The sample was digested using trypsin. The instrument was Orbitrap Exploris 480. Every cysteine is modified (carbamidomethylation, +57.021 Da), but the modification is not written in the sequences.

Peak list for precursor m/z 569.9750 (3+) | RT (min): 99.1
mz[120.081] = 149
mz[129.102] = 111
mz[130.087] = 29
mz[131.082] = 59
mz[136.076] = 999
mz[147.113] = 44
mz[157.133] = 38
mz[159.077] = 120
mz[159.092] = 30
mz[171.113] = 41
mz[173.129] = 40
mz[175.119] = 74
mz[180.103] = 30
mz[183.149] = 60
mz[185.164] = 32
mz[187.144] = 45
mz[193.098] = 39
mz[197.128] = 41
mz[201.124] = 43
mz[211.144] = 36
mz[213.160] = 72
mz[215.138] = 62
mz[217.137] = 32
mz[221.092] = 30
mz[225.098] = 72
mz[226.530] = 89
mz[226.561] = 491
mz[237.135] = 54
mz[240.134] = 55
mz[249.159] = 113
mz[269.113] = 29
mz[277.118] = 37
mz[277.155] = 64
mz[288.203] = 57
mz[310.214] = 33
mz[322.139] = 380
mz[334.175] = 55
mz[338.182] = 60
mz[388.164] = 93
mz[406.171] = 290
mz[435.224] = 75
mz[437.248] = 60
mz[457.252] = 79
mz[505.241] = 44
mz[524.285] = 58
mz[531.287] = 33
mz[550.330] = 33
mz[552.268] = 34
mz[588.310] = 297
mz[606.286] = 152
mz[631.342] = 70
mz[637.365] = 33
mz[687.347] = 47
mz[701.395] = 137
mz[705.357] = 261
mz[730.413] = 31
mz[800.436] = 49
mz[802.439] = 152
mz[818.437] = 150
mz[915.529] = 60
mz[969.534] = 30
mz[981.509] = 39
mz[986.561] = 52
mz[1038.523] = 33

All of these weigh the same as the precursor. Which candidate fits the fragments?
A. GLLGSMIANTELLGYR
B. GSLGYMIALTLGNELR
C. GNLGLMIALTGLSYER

Candidate B: GSLGYMIALTLGNELR. A count of matched b and y ions gives 3 for A, 9 for B and 2 for C.

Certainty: secure, 99%
Fragment ions:
175.119,y1
288.203,y2
531.287,y4
588.310,y5
701.395,y6
802.439,y7
915.529,y8
986.561,y9
550.330,y10++
969.534,y9-NH3
240.134,b3-H2O
334.175,LGY internal
136.076,immonium Y